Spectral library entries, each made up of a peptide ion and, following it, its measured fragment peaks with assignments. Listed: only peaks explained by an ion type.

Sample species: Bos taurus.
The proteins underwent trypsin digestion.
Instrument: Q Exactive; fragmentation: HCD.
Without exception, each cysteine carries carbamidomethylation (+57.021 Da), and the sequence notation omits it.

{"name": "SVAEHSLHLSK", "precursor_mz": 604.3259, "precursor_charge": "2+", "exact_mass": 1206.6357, "mz_array": [147.1127,159.1129,169.0976,187.1079,216.1348,234.1450,258.1453,347.2300,411.2356,431.2155,466.7534,475.7582,484.2884,511.2765,524.2464,531.2739,595.3201,611.2800,684.4042,821.4638,833.4238,861.4194,950.5088,974.5102], "intensity_array": [130,999,48,582,46,205,120,124,111,107,50,55,55,242,55,72,249,45,126,192,44,138,75,86], "label": ["y1+","a2+","b2-H2O+","b2+","y2-H2O+","y2+","b3+","y3+","y7++","b8++","y8-H2O++","y8++","y4+","y9++","b5+","b10++","parent-H2O++","b6+","y6+","y7+","a8+","b8+","y8+","b9+"]}
Chance of being right: 0.99